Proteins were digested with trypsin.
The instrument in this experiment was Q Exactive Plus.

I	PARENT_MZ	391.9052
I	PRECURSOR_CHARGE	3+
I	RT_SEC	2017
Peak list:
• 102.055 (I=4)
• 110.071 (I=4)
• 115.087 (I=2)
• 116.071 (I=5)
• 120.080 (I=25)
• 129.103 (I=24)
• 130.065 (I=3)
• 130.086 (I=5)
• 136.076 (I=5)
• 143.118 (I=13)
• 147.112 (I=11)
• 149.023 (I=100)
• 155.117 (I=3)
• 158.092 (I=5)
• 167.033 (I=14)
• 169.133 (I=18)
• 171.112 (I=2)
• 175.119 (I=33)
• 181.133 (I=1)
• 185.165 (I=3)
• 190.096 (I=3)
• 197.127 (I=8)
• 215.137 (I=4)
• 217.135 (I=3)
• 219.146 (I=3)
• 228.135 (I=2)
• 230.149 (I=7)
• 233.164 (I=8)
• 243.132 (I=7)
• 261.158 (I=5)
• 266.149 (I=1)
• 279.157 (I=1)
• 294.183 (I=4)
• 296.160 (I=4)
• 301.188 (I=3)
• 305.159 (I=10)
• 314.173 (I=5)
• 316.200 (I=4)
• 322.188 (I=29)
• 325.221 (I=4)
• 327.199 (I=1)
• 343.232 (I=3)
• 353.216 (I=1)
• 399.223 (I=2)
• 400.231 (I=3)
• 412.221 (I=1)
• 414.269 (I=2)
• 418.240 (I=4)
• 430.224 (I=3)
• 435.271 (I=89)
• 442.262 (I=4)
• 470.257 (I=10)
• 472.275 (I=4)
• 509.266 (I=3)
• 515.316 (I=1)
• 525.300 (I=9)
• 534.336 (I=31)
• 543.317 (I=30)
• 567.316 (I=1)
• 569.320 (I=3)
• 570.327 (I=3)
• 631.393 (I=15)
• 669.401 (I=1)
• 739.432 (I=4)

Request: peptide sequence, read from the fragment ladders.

With a charge of 3+, the precursor at m/z 391.9052 amounts to 1172.694 Da as a neutral molecule.

With water plus a proton (19.018) as the starting point, the y ladder from the C-terminus reads:
y1 175.119: +156.101 = R
y2 322.188: +147.069 = F
y3 435.271: +113.083 = L/I
y4 534.336: +99.065 = V
y5 631.393: +97.057 = P
Subtract the last y ion from the whole peptide (MH+): 542.31 = a gap (residues unknown)

Reading from the N-terminal end, the b series starts at a proton (1.007):
b2 230.149: +229.142 = a gap, perhaps K + T
b3 343.232: +113.083 = L/I
b4 472.275: +129.043 = E
b5 543.317: +71.042 = A
b7 739.432: +196.115 = a gap, perhaps P + V
How far from the last b ion to MH+ minus water? 416.26 = a gap (residues unknown)

The steps fix <229.142>LEAPVLFR, where a mass stands for residues that they leave open. L stands for leucine or isoleucine, which have the same mass.

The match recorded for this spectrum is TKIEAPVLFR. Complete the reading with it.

229.142 = TK (calculated 229.143)
Calculated mass 1172.692 Da; observed 1172.694 Da.

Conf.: 0.99
Fragment annotation:
* 175.119 = y1
* 322.188 = y2
* 435.271 = y3
* 534.336 = y4
* 631.393 = y5
* 316.200 = y5 2+
* 230.149 = b2
* 343.232 = b3
* 472.275 = b4
* 543.317 = b5
* 739.432 = b7
* 158.092 = y1-NH3
* 305.159 = y2-NH3
* 418.240 = y3-NH3
* 325.221 = b3-H2O
* 525.300 = b5-H2O
* 515.316 = a5
* 169.133 = internal PV-CO
* 197.127 = internal PV
* 215.137 = internal IE-CO
* 233.164 = internal LF-CO
* 243.132 = internal IE
* 261.158 = internal LF
* 296.160 = internal IEA-H2O
* 314.173 = internal IEA
* 442.262 = internal KIEA
* 102.055 = immonium E
* 120.080 = immonium F